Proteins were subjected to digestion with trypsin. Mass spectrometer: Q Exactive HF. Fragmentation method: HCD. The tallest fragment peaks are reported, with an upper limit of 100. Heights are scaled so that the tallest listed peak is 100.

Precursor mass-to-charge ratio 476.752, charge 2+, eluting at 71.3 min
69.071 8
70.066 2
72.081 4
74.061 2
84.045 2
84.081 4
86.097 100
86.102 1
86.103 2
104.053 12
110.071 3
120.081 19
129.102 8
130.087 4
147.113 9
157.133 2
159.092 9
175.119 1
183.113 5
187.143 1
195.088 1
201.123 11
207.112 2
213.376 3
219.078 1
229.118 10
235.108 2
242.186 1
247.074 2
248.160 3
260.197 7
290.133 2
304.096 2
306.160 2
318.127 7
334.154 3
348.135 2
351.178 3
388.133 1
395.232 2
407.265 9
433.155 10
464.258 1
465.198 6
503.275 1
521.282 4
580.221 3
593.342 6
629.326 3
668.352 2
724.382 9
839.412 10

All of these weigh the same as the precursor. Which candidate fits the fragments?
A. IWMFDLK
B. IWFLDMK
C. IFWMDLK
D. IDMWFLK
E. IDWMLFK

Answer: D (IDMWFLK).

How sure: 99%
Peak assignments:
imm K-17	84.08
imm L/I	86.10
imm M	104.05
imm F	120.08
y1-18	129.10
y1-17	130.09
y1	147.11
imm W	159.09
a2	201.12
int DM-28	219.08
b2	229.12
y2-18	242.19
int DM	247.07
y2	260.20
int MW-28	290.13
int WF-28	306.16
int MW	318.13
int WF	334.15
y3	407.27
int DMW	433.16
int MWF	465.20
int DMWF	580.22
y4	593.34
y5	724.38
y6	839.41
Likely also present: HGVGLGFMSFFTK/3 at m/z 476.58, with b2 195.09, y2 248.16, b4 351.18, y3 395.23, b5 464.26, b6 521.28, y5 629.33, b7 668.35